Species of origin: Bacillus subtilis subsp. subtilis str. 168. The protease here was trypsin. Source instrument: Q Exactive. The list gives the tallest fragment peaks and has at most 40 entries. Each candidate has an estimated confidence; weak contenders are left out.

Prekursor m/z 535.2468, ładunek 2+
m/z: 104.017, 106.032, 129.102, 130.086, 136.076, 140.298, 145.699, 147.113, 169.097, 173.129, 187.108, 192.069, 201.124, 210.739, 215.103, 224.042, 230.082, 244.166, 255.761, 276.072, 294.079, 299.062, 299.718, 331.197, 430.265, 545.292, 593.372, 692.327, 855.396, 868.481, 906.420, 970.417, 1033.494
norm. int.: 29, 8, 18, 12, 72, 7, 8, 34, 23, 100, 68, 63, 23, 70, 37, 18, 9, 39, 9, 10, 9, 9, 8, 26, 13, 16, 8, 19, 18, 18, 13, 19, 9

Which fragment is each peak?
129.102,y1-18
130.086,y1-17
136.076,immonium Y
147.113,y1
187.108,a2
215.103,b2
244.166,y2
331.197,y3
430.265,y4
545.292,y5
692.327,y6
855.396,y7
906.420,y8-64
970.417,y8

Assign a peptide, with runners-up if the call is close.
VDYM(ox)DVSPK (near certain, 99%)